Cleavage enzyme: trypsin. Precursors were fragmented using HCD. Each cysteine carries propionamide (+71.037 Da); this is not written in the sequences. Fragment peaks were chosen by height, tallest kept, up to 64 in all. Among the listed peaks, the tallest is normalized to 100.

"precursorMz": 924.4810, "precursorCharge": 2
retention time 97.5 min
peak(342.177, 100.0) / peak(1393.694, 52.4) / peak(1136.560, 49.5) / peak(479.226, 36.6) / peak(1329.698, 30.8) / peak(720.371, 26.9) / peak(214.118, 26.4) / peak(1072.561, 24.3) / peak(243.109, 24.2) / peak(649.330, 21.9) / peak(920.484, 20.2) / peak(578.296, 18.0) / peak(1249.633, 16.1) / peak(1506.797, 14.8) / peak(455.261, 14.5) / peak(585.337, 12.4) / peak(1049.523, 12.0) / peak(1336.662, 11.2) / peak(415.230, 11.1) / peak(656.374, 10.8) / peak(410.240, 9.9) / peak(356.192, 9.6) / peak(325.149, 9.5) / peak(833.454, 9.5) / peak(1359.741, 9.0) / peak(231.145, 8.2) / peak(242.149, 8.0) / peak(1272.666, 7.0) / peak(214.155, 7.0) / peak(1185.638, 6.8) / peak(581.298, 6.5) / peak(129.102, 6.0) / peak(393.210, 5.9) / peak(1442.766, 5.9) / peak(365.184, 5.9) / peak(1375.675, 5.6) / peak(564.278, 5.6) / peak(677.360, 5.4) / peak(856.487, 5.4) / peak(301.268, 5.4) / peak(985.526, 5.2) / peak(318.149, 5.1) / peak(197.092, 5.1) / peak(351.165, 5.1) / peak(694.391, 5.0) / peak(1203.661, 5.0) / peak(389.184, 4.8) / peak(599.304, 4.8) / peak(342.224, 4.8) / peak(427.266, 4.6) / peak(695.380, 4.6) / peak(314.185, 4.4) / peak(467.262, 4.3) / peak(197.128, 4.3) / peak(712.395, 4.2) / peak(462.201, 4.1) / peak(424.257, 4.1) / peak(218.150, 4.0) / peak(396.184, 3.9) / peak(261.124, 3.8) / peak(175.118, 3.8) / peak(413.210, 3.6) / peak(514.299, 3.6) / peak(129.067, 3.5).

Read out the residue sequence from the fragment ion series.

The precursor m/z of 924.4810 at charge 2+ translates to a neutral mass of 1846.947 Da.

y series from the C-terminal end, starting value H2O + H+ (19.018):
y2 218.150: +199.132 = a gap that could be A + K
y3 365.184: +147.034 = M(+15.99)
y4 479.226: +114.042 = N
y5 578.296: +99.070 = V
y6 649.330: +71.034 = A
y7 720.371: +71.041 = A
y8 833.454: +113.083 = L/I
y9 920.484: +87.030 = S
y10 1049.523: +129.039 = E
y11 1136.560: +87.037 = S
y12 1249.633: +113.073 = L/I
y13 1336.662: +87.029 = S
y14 1393.694: +57.032 = G
y15 1506.797: +113.103 = L/I
Remaining mass between the last y ion and MH+: 341.16 = unidentified residues

From the N-terminus, the b series, with one proton (1.007) as its origin:
b2 214.118: +213.111 = a gap that could be G + R, or N + V
b3 342.177: +128.059 = Q
b4 455.261: +113.084 = L/I
b6 599.304: +144.043 = a gap that could be G + S
b7 712.395: +113.091 = L/I

That gives {213.111}QLGSLSESLAAVNM(+15.99){199.132}; these steps do not settle the rest. L is written for L/I.

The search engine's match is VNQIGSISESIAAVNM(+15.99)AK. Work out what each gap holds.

- VN: calculated 213.111, observed 213.111
- AK: calculated 199.132, observed 199.132
Its calculated mass is 1846.946 Da, and the precursor gives 1846.947.

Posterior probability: 99%
Matched peaks: 129.102 = y1-18; 197.092 = b2-17; 214.118 = b2; 214.155 = internal-QI-28; 218.150 = y2; 242.149 = internal-QI; 243.109 = internal-NQ; 314.185 = a3; 325.149 = b3-17; 342.177 = b3; 356.192 = internal-NQI; 365.184 = y3; 413.210 = internal-NQIG; 415.230 = y4-64; 427.266 = a4; 455.261 = b4; 462.201 = y4-17; 479.226 = y4; 514.299 = y5-64; 578.296 = y5; 581.298 = b6-18; 585.337 = y6-64; 599.304 = b6; 649.330 = y6; 656.374 = y7-64; 694.391 = b7-18; 695.380 = b7-17; 712.395 = b7; 720.371 = y7; 833.454 = y8; 856.487 = y9-64; 920.484 = y9; 985.526 = y10-64; 1049.523 = y10; 1072.561 = y11-64; 1136.560 = y11; 1185.638 = y12-64; 1249.633 = y12; 1329.698 = y14-64; 1336.662 = y13; 1375.675 = y14-18; 1393.694 = y14; 1506.797 = y15